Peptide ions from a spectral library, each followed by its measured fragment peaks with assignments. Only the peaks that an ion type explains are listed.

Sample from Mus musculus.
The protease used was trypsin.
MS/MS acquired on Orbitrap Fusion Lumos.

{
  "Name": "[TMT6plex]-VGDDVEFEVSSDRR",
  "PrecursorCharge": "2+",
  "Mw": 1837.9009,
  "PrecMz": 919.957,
  "mass_to_charge": [112.09,120.08,157.11,175.12,230.17,277.12,301.24,313.21,329.24,331.22,386.26,501.29,616.31,687.39,701.37,715.38,816.43,823.90,832.90,844.42,963.50,977.48,991.49,1092.54,1120.53,1205.59,1219.60,1223.60,1288.62,1306.63,1320.61,1338.63,1508.69,1636.79,1664.78],
  "rel_int": [58,58,64,1000,826,53,350,188,336,480,79,606,892,54,63,198,83,63,329,427,107,79,171,137,417,137,190,65,58,55,99,56,305,79,161],
  "assignment": ["imm R-NH3","imm F","y1-H2O","y1","intact tag","internal-EF","a1","y2-H2O","b1","y2","b2","b3","b4","a5","y6-H2O","b5","a6","b13-H2O++","b13++","b6","a7","y8-H2O","b7","a8","b8","y10-H2O","b9","y10","b10-H2O","b10","y11-H2O","y11","b12","a13","b13"]
}
Certainty: confident

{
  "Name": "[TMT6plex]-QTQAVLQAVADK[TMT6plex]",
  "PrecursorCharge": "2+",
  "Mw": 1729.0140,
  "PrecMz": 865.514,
  "mass_to_charge": [230.11,230.17,242.15,301.15,313.19,358.23,376.28,400.22,459.28,491.30,559.34,562.34,587.34,630.38,658.37,661.41,729.45,732.45,740.42,757.44,843.48,860.50,870.52,973.59,998.58,1069.62,1072.65,1143.69,1168.69],
  "rel_int": [61,1000,61,102,72,450,653,50,194,166,110,252,403,140,654,189,75,151,68,458,104,137,265,168,284,151,54,79,112],
  "assignment": ["internal-TQ","intact tag","internal-LQ","internal-TQA","internal-LQA","b1","y1","internal-TQAV","b2","y2","a3","y3","b3","a4","b4","y4","a5","y5","b5-NH3","b5","y6-NH3","y6","b6","y7","b7","b8","y8","y9","b9"]
}
Certainty: confident